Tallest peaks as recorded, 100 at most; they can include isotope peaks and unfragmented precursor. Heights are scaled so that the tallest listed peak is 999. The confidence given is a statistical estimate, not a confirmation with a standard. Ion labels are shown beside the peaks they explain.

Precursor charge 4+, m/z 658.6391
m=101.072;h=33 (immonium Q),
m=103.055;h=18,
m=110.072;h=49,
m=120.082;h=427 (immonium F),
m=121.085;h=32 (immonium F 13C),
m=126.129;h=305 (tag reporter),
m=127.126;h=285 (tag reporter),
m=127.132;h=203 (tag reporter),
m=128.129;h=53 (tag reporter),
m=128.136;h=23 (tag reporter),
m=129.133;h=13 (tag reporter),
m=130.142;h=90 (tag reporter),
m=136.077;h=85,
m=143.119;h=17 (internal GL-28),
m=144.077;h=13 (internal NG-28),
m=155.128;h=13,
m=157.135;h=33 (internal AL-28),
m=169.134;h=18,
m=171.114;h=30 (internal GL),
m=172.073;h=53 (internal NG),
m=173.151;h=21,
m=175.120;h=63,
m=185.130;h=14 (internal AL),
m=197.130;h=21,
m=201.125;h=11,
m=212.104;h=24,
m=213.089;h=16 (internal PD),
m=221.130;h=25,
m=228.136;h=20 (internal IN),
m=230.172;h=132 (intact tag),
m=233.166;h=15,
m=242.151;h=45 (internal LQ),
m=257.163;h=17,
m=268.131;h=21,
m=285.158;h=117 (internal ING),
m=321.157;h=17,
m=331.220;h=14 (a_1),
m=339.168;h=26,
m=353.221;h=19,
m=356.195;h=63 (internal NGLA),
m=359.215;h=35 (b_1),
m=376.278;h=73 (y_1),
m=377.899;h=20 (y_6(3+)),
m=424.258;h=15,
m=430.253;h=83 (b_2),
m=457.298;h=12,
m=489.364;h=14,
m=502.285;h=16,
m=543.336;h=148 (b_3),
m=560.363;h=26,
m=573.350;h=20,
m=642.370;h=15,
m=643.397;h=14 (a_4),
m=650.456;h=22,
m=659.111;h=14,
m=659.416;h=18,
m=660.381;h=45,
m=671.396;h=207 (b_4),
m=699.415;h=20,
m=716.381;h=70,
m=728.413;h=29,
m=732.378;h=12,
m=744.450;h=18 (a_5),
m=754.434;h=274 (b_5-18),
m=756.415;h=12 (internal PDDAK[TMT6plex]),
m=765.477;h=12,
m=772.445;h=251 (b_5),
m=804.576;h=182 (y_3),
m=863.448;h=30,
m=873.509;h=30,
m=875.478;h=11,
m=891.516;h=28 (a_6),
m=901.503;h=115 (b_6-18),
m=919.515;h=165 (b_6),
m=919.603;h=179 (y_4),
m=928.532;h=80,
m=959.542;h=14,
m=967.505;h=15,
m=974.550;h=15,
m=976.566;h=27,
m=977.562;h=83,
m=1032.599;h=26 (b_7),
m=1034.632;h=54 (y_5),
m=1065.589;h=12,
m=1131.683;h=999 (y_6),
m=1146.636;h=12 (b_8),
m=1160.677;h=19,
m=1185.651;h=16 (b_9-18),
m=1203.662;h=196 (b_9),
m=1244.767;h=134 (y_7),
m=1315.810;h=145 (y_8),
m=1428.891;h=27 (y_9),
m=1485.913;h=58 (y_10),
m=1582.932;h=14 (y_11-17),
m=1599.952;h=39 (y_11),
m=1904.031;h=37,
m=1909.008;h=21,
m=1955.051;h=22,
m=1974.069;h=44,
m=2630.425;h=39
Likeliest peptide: [TMT6plex]-EALQTFINGLAIPDDAK[TMT6plex]K[TMT6plex] - 99%
Modifications: a TMT 6/10/11-plex tag on the N-terminus, a TMT 6/10/11-plex tag on K17 and a TMT 6/10/11-plex tag on K18; Calculated mass: 2630.5252 Da; Precursor mass error: +0.8 ppm; Share of listed intensity explained: 81%; Backbone bonds with an ion: 16 of 17; Protein: Adenylosuccinate lyase (purB, Q0K722); Protein positions: 420-437; Order not shown by the fragments: A16-K17

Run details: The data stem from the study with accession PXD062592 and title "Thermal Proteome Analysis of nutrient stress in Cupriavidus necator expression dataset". Taxon: Cupriavidus necator H16. Protein digestion was performed with trypsin. The measurements were made on Q Exactive. Fragment peaks have been charge-reduced to 1+ wherever their charge could be determined.